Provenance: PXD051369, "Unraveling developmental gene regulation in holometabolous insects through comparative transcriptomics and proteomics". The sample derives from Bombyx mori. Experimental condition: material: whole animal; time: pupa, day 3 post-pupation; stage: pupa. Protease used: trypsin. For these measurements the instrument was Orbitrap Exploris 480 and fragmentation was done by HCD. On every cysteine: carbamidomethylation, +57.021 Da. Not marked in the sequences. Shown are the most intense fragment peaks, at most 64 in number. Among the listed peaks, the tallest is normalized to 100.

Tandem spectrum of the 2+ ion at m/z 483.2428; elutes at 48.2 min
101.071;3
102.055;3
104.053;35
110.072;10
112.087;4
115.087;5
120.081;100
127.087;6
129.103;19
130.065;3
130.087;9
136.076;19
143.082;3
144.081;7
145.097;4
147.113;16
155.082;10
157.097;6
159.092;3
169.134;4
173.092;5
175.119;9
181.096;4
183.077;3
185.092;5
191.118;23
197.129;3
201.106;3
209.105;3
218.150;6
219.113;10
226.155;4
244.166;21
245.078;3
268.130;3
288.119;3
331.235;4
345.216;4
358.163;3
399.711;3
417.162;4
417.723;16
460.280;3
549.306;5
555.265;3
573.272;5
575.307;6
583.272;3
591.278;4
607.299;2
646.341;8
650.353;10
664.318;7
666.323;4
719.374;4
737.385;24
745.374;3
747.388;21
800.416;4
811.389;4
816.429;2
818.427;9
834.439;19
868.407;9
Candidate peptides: {"MPSTGFTPK": "almost certain, 99%"}
Modified residues: none; Molecular formula: C43H68N10O13S; Monoisotopic mass: 964.4688 Da; Order not fixed by the main ion series: G5-F6
Peaks accounted for: 147.11 y1; 244.17 y2; 345.22 y3; 549.31 y5; 650.35 y6; 737.39 y7; 834.44 y8; 417.72 y8++; 129.10 y1-H2O; 130.09 y1-NH3; 226.16 y2-H2O; 719.37 y7-H2O; 816.43 y8-H2O; 201.11 a2; 157.10 PS-CO internal; 185.09 PS internal; 591.28 PSTGFT internal; 104.05 immonium M; 120.08 immonium F